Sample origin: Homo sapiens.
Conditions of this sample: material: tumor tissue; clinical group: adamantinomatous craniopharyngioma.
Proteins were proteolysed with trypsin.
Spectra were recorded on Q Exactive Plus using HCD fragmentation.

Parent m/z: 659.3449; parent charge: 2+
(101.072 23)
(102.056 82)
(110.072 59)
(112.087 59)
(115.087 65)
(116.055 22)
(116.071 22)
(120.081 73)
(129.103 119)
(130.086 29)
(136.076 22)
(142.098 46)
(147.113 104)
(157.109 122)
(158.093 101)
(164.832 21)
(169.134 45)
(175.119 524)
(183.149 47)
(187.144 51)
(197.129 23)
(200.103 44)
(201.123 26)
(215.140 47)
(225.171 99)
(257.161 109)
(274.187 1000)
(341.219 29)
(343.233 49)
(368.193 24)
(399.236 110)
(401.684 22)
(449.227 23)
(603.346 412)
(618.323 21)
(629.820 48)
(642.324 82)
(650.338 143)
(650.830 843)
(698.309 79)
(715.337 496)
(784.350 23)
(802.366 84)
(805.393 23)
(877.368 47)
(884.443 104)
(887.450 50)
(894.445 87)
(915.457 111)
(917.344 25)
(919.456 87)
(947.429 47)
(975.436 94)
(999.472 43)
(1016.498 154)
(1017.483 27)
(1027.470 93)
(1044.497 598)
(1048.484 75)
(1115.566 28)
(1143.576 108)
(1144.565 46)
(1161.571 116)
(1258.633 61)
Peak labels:
274.187 y2+
650.830 p-NH3++
1044.497 b9+
175.119 y1+
715.337 b6+
603.346 y5+
1016.498 a9+
650.338 p-H2O++
157.109 y1-H2O+
1161.571 y10+
915.457 b8+
399.236 b3+
257.161 y2-NH3+
1143.576 b10+
158.093 y1-NH3+
1027.470 b9-NH3+
919.456 y8+
802.366 b7+
102.056 E immonium
698.309 b6-NH3+
1048.484 y9+
112.087 R-NH3 immonium
1144.565 y10-NH3+
1115.566 a10+
201.123 internal-SL
784.350 b7-H2O+
805.393 y7+
449.227 b8-H2O++
401.684 b7++
Possible identities:
* RIENSDSLEVR	99%
Modified residues: none
Precursor error: +5.2 ppm
Explained intensity: 76%
Bonds covered: 9 of 10
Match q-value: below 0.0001
Protein match: Hemicentin-1 (HMCN1, Q96RW7)
Observed mass: 1316.675 Da
Order taken from the database: S5-D6